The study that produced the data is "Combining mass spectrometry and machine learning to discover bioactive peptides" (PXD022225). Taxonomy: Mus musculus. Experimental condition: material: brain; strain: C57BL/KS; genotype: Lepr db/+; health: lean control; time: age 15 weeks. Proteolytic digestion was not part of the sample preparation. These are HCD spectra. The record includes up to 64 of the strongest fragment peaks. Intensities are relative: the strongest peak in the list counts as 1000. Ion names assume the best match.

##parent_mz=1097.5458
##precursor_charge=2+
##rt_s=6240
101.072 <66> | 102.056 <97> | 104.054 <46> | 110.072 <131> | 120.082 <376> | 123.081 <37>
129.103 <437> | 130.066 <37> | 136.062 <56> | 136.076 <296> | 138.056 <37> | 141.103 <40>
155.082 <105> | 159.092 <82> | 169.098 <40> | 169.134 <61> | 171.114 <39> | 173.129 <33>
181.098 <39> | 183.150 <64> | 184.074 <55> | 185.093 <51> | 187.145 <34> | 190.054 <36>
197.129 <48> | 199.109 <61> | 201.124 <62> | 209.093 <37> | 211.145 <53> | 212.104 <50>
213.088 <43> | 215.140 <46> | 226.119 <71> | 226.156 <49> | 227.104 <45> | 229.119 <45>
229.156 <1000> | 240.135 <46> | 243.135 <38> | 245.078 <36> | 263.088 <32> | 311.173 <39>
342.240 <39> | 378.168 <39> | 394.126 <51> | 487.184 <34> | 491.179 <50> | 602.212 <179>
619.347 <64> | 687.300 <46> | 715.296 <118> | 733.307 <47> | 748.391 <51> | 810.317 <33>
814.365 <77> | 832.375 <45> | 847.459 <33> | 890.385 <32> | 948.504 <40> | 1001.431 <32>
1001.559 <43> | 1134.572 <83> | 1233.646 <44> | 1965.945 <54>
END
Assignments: 229.156 y2; 342.240 y3; 227.104 b2; 733.307 b6; 832.375 b7; 1965.945 b17; 211.145 y2-H2O; 209.093 b2-H2O; 487.184 b4-H2O; 602.212 b5-H2O; 715.296 b6-H2O; 814.365 b7-H2O; 102.056 a1; 199.109 a2; 173.129 int. TV-CO; 201.124 int. TV; 229.119 int. DI; 378.168 int. TEF; 394.126 int. YDD; 491.179 int. PYDD; 120.082 imm. F; 136.076 imm. Y
Top hit: EPYDDIVGETVEKTEFIPL [fairly high, 90%]
Calculated mass: 2193.0729 Da; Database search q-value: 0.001; Protein: Microtubule-associated protein 4 (Map4, P27546); Location: 32-50; Species: Mus musculus; Order taken from the database: E1-P2, Y3-I6, G8-F16, P18-L19